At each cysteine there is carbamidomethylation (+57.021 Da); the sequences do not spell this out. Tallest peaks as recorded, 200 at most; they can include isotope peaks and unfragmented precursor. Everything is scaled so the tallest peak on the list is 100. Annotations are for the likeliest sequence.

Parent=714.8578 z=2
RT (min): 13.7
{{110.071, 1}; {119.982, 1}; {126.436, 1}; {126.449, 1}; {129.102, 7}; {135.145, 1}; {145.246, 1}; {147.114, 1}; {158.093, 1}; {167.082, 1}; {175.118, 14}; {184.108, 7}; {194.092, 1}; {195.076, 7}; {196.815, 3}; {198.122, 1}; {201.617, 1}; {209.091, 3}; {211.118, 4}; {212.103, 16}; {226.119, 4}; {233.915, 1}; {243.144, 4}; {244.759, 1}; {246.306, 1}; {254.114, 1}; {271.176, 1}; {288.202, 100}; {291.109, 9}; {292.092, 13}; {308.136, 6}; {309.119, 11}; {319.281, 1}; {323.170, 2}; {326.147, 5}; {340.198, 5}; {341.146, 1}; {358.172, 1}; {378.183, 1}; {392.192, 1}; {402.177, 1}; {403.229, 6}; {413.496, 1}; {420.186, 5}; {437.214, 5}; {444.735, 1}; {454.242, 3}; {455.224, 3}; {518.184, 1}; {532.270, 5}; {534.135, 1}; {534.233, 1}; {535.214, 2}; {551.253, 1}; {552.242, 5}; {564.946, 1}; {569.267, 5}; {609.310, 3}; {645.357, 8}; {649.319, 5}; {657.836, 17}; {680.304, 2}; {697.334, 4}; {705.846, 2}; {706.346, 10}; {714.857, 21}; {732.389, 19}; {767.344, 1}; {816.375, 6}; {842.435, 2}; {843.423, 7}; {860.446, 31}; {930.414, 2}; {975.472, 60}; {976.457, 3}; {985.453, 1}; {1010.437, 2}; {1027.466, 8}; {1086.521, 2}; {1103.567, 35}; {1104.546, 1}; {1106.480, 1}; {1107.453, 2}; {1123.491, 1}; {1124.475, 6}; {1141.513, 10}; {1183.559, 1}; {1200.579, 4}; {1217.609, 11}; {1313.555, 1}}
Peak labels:
ion	m/z
y1 +R	175.118
y2 +I	288.202
y3 +D	403.229
y4 +E	532.270
y5 +L	645.357
y6 +S	732.389
y7 +Q	860.446
y8 +D	975.472
y9 +K	1103.567
y10 +N	1217.609
y10++	609.310
y11++ +P	657.836
b2 +NP	212.103
b3 +N	326.147
b4 +K	454.242
b5 +D	569.267
b6 +Q	697.334
b10	1141.513
y1-NH3	158.093
y2-NH3	271.176
y7-H2O	842.435
y7-NH3	843.423
y10-NH3	1200.579
y11-NH3++	649.319
b2-H2O	194.092
b2-NH3	195.076
b3-H2O	308.136
b3-NH3	309.119
b4-NH3	437.214
b5-H2O	551.253
b5-NH3	552.242
b6-NH3	680.304
b10-H2O	1123.491
b10-NH3	1124.475
a2	184.108
precursor-H2O++	705.846
precursor-NH3++	706.346
precursor++	714.857
int(NK)	243.144
int(PNK)	340.198
int(NKD)	358.172
int(PNKD)	455.224
Proposed peptide: NPNKDQSLEDIR
Estimated confidence: 0.99
Also possible: n/a
PTMs: none
Calculated monoisotopic mass: 1427.7005 Da
Precursor mass error: +0.4 ppm
Share of listed intensity explained: 82%
Cleavages seen: 11 of 11
Source protein: Uncharacterized protein (SMACR_01469, A0A8S8ZTA1)
Stretches of unproven order: none

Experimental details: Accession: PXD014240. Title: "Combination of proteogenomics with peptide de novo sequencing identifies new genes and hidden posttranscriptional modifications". Source species: Sordaria macrospora. Sample conditions: strain: R19027 (wild type); genotype: wild type; genome: PRJNA391581; material: mycelium; time: 7 days; medium: BMM liquid medium; method: trypsin digestion, pH 8. Cleaved with trypsin.